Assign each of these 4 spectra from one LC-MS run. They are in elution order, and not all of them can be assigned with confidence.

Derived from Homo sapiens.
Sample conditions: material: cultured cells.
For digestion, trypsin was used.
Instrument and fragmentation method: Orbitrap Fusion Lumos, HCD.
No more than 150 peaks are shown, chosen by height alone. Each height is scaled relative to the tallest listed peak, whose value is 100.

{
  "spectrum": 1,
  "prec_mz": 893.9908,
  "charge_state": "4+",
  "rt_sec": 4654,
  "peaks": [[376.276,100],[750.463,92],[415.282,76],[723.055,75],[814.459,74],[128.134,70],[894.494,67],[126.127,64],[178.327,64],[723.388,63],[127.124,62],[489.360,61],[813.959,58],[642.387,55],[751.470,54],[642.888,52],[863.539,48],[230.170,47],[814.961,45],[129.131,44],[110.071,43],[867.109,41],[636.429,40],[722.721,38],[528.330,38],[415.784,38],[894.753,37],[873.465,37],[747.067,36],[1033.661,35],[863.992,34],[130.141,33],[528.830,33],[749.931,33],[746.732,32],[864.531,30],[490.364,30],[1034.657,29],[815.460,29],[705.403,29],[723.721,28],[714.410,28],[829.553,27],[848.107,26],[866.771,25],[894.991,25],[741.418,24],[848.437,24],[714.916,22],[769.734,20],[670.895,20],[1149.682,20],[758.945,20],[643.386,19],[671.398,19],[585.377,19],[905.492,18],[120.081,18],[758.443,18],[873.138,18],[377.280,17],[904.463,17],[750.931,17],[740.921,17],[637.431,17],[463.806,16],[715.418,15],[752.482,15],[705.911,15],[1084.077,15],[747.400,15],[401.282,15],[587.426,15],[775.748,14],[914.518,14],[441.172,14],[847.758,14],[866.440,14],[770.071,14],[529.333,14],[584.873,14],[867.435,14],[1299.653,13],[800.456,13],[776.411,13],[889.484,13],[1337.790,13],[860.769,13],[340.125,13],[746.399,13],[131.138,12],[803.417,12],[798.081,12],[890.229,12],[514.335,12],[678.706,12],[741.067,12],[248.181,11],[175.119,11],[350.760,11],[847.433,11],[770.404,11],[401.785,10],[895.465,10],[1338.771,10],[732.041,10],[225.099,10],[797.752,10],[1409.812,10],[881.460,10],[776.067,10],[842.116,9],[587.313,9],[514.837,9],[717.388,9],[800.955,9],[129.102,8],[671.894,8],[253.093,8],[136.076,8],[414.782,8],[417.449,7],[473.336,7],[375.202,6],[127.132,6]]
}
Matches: {"[+229.1629]-K[+229.1629]IEPELDGSAQ[+0.9840]VTSHDASTNGLINFIK[+229.1629]": "70%", "[+229.1629]-K[+229.1629]IEPELDGSAQVTSHDASTN[+0.9840]GLINFIK[+229.1629]": "25%"}
Same sequence; the site is what is uncertain.
Peak assignments (top candidate): 376.28 [y1]; 489.36 [y2]; 636.43 [y3]; 750.46 [y4]; 863.54 [y5]; 1033.66 [y7]; 873.47 [y14^2]; 587.43 [b1]; 350.76 [b2^2]; 829.55 [b3]; 415.28 [b3^2]; 463.81 [b4^2]; 528.33 [b5^2]; 584.87 [b6^2]; 642.39 [b7^2]; 670.90 [b8^2]; 714.41 [b9^2]; 749.93 [b10^2]; 814.46 [b11^2]; 863.99 [b12^2]; 914.52 [b13^2]; 1084.08 [b16^2]; 723.06 [b16^3]; 746.73 [b17^3]; 775.75 [b18^3]; 847.43 [b20^3]; 866.44 [b21^3]; 1409.81 [b9-H2O]; 705.40 [b9-H2O^2]; 740.92 [b10-H2O^2]; 741.42 [b10-NH3^2]; 905.49 [b13-H2O^2]; 889.48 [p-H2O^4]; 225.10 [int. SH]; 253.09 [int. HD]; 340.13 [int. SHD]; 375.20 [int. INF]; 441.17 [int. TSHD]; 110.07 [imm H]; 120.08 [imm F]; 230.17 [tag ion]; 126.13 [reporter]; 127.12 [reporter]; 127.13 [reporter]; 128.13 [reporter]; 129.13 [reporter]; 130.14 [reporter]; 131.14 [reporter]; 377.28 [y1 13C]; 415.78 [b3^2 13C]; 490.36 [y2 13C]; 528.83 [b5^2 13C]; 529.33 [b5^2 13C2]; 585.38 [b6^2 13C]; 637.43 [y3 13C]; 642.89 [b7^2 13C]; 643.39 [b7^2 13C2]; 671.40 [b8^2 13C]; 671.89 [b8^2 13C2]; 714.92 [b9^2 13C]; 715.42 [b9^2 13C2]; 723.39 [b16^3 13C]; 723.72 [b16^3 13C2]; 747.07 [b17^3 13C]; 747.40 [b17^3 13C2]; 751.47 [y4 13C]; 814.96 [b11^2 13C]; 815.46 [b11^2 13C2]; 866.77 [b21^3 13C]; 867.11 [b21^3 13C2]; 1034.66 [y7 13C]

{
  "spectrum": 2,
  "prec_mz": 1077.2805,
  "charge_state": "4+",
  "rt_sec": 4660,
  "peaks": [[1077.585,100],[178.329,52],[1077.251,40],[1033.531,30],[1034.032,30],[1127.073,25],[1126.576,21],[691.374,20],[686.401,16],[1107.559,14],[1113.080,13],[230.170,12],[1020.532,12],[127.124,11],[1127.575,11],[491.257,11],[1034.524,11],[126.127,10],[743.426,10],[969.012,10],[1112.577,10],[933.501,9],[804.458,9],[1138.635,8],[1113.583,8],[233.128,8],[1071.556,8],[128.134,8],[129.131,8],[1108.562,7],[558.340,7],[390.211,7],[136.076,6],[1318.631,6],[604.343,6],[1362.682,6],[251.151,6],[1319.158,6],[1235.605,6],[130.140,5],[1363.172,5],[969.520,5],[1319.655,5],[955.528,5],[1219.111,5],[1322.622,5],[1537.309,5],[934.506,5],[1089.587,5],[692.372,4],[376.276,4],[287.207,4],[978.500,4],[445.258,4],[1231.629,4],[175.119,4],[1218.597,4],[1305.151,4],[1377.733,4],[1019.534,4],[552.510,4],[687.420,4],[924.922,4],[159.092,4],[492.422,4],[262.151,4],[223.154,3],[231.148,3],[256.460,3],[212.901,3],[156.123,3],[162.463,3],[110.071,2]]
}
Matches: {"[+229.1629]-SQLQGPSSSEYWK[+229.1629]EWPSAESPYSQSSELSLTGASR via the M+1 peak": "99%"}
Chemical formula: C183[13C]8H288N46[15N]2O65 | Calculated monoisotopic mass: 4304.0915 Da | Bond coverage: 19 of 34
Peak assignments: 175.12 [y1]; 262.15 [y2]; 390.21 [y4]; 491.26 [y5]; 604.34 [y6]; 691.37 [y7]; 804.46 [y8]; 933.50 [y9]; 1020.53 [y10]; 1107.56 [y11]; 1235.61 [y12]; 445.26 [b2]; 558.34 [b3]; 686.40 [b4]; 743.43 [b5]; 969.01 [b13^2]; 1033.53 [b14^2]; 1126.58 [b15^2]; 1218.60 [b17^2]; 136.08 [imm Y]; 159.09 [imm W]; 230.17 [tag ion]; 126.13 [reporter]; 127.12 [reporter]; 128.13 [reporter]; 129.13 [reporter]; 130.14 [reporter]; 692.37 [y7 13C]; 934.51 [y9 13C]; 969.52 [b13^2 13C]; 1034.03 [b14^2 13C]; 1108.56 [y11 13C]; 1127.07 [b15^2 13C]; 1127.58 [b15^2 13C2]

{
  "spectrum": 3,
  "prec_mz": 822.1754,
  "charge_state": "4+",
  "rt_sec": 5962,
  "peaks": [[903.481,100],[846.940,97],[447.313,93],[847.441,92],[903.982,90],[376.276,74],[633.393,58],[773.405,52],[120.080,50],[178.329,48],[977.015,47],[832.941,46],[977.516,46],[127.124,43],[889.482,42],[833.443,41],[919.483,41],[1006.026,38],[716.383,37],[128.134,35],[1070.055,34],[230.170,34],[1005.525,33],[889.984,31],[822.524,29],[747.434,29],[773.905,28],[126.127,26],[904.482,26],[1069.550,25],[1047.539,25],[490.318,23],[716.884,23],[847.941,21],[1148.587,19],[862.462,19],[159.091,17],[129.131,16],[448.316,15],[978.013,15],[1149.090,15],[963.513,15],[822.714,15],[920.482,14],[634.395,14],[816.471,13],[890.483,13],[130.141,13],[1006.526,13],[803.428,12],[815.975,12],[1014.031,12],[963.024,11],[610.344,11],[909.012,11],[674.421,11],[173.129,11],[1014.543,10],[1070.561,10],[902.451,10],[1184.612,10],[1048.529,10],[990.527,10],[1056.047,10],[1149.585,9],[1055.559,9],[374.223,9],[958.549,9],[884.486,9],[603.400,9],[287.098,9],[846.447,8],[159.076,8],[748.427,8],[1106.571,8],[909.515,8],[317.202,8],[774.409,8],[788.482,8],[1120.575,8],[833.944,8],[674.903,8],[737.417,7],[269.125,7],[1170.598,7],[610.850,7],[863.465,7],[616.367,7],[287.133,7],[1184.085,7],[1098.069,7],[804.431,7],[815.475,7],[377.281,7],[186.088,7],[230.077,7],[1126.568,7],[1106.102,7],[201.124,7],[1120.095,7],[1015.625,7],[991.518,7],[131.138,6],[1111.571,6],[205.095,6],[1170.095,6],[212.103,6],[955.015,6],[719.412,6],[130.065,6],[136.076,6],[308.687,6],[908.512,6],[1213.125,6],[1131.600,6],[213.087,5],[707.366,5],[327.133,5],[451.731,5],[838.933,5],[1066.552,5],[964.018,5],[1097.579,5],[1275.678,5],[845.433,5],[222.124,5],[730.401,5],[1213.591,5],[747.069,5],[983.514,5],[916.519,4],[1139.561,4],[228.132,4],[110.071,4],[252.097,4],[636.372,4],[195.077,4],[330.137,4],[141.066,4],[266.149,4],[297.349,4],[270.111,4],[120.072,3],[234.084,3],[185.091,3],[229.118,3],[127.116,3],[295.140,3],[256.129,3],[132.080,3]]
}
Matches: {"[+229.1629]-SGPFGQLFRPDNFIFGQTGAGN[+0.9840]NWAK[+229.1629]": "85%", "[+229.1629]-SGPFGQLFRPDNFIFGQTGAGNN[+0.9840]WAK[+229.1629]": "15%"}
Same sequence; the site is what is uncertain.
Chemical formula: C146[13C]8H223N37[15N]2O41 | Calculated monoisotopic mass: 3284.6773 Da | Mass error: -1.5 ppm | Bond coverage: 20 of 25
Peak assignments (top candidate): 376.28 [y1]; 447.31 [y2]; 633.39 [y3]; 747.43 [y4]; 862.46 [y5]; 919.48 [y6]; 990.53 [y7]; 1047.54 [y8]; 1148.59 [y9]; 317.20 [b1]; 374.22 [b2]; 803.43 [b6]; 916.52 [b7]; 610.34 [b9^2]; 716.38 [b11^2]; 773.41 [b12^2]; 846.94 [b13^2]; 903.48 [b14^2]; 977.02 [b15^2]; 1005.53 [b16^2]; 1069.55 [b17^2]; 616.37 [y3-NH3]; 308.69 [y3-NH3^2]; 730.40 [y4-NH3]; 845.43 [y5-NH3]; 902.45 [y6-NH3]; 451.73 [y6-NH3^2]; 1111.57 [b18-NH3^2]; 141.07 [int. TG-H2O]; 159.08 [int. TG]; 185.09 [int. PD-CO]; 186.09 [int. GQ]; 205.10 [int. FG]; 213.09 [int. PD]; 230.08 [int. DN]; 269.13 [int. GQT-H2O]; 287.10 [int. GN[+0.9840]N]; 287.13 [int. GQT]; 327.13 [int. PDN]; 120.08 [imm F]; 159.09 [imm W]; 230.17 [tag ion]; 126.13 [reporter]; 127.12 [reporter]; 128.13 [reporter]; 129.13 [reporter]; 130.14 [reporter]; 131.14 [reporter]; 377.28 [y1 13C]; 448.32 [y2 13C]; 610.85 [b9^2 13C]; 634.40 [y3 13C]; 716.88 [b11^2 13C]; 773.91 [b12^2 13C]; 774.41 [b12^2 13C2]; 804.43 [b6 13C]; 847.44 [b13^2 13C]; 847.94 [b13^2 13C2]; 863.47 [y5 13C]; 903.98 [b14^2 13C]; 904.48 [b14^2 13C2]; 920.48 [y6 13C]; 977.52 [b15^2 13C]; 978.01 [b15^2 13C2]; 1006.03 [b16^2 13C]; 1006.53 [b16^2 13C2]; 1070.06 [b17^2 13C]; 1070.56 [b17^2 13C2]; 1149.59 [y9 13C]

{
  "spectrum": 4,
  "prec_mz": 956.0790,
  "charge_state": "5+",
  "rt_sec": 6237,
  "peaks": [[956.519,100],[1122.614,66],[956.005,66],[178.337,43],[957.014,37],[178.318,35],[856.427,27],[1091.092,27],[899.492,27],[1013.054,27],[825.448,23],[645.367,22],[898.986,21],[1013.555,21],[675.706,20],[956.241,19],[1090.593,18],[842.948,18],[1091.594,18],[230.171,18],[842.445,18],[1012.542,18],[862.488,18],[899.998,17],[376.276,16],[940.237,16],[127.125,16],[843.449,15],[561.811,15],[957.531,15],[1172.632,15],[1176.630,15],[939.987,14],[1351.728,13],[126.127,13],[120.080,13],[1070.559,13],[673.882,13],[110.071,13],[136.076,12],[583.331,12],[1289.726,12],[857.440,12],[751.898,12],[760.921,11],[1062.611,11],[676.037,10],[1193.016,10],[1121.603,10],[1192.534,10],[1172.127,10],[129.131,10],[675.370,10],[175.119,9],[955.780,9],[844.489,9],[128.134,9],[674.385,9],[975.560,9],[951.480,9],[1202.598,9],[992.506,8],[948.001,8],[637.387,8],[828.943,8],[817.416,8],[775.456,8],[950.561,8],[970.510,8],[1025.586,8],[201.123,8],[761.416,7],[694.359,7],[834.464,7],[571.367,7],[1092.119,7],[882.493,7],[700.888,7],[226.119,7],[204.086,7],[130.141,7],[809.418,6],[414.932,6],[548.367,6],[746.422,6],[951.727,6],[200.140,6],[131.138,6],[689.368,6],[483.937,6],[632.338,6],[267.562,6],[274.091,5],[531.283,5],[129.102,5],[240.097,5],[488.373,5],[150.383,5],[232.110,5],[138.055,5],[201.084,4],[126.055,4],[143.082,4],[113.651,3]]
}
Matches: {"[+229.1629]-ITDEEATK[+229.1629]SSYLNIVGLVGSIDNDFC[+57.0215]GTDMTIGTDSALHR via the M+2 peak": "90%"}
Chemical formula: C198[13C]8H331N51[15N]2O72S2 | Calculated monoisotopic mass: 4773.3519 Da | Bond coverage: 11 of 39
Peak assignments: 175.12 [y1]; 583.33 [y5]; 856.43 [y8]; 1070.56 [y10]; 817.42 [b5]; 673.88 [b8^2]; 760.92 [b10^2]; 842.45 [b11^2]; 898.99 [b12^2]; 1012.54 [b14^2]; 1090.59 [b16^2]; 110.07 [imm H]; 120.08 [imm F]; 136.08 [imm Y]; 230.17 [tag ion]; 126.13 [reporter]; 127.13 [reporter]; 128.13 [reporter]; 129.13 [reporter]; 130.14 [reporter]; 131.14 [reporter]; 674.39 [b8^2 13C]; 761.42 [b10^2 13C]; 842.95 [b11^2 13C]; 843.45 [b11^2 13C2]; 899.49 [b12^2 13C]; 900.00 [b12^2 13C2]; 1091.09 [b16^2 13C]; 1091.59 [b16^2 13C2]